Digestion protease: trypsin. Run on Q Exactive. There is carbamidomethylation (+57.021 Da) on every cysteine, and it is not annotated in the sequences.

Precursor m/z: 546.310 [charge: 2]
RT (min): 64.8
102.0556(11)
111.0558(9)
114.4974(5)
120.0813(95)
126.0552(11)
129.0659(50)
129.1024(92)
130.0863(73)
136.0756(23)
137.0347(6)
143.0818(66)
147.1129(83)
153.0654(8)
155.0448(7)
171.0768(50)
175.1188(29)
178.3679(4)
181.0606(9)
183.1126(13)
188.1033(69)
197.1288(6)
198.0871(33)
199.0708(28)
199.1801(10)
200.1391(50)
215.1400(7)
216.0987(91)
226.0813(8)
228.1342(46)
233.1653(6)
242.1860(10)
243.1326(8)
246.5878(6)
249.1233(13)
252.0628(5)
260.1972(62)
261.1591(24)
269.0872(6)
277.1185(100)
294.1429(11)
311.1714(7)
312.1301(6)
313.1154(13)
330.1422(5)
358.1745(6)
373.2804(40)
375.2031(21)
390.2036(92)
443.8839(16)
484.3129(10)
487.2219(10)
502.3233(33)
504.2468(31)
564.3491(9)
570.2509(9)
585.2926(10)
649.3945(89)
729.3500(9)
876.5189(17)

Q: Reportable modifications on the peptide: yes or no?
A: Modifications to report: none.

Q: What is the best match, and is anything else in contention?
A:
1. NTNIFELLK | confident

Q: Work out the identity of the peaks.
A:
| m/z | ion |
|---|---|
| 147.1129 | y1 +K |
| 260.1972 | y2 +L |
| 373.2804 | y3 +L |
| 502.3233 | y4 +E |
| 649.3945 | y5 +F |
| 876.5189 | y7 +NI |
| 216.0987 | b2 +NT |
| 330.1422 | b3 +N |
| 129.1024 | y1-H2O |
| 130.0863 | y1-NH3 |
| 242.1860 | y2-H2O |
| 484.3129 | y4-H2O |
| 198.0871 | b2-H2O |
| 199.0708 | b2-NH3 |
| 312.1301 | b3-H2O |
| 313.1154 | b3-NH3 |
| 188.1033 | a2 |
| 200.1391 | int. NI-CO |
| 215.1400 | int. EL-CO |
| 228.1342 | int. NI |
| 233.1653 | int. IF-CO |
| 243.1326 | int. EL |
| 249.1233 | int. FE-CO |
| 261.1591 | int. IF |
| 277.1185 | int. FE |
| 375.2031 | int. NIF |
| 390.2036 | int. IFE |
| 504.2468 | int. NIFE |
| 102.0556 | E immonium |
| 120.0813 | F immonium |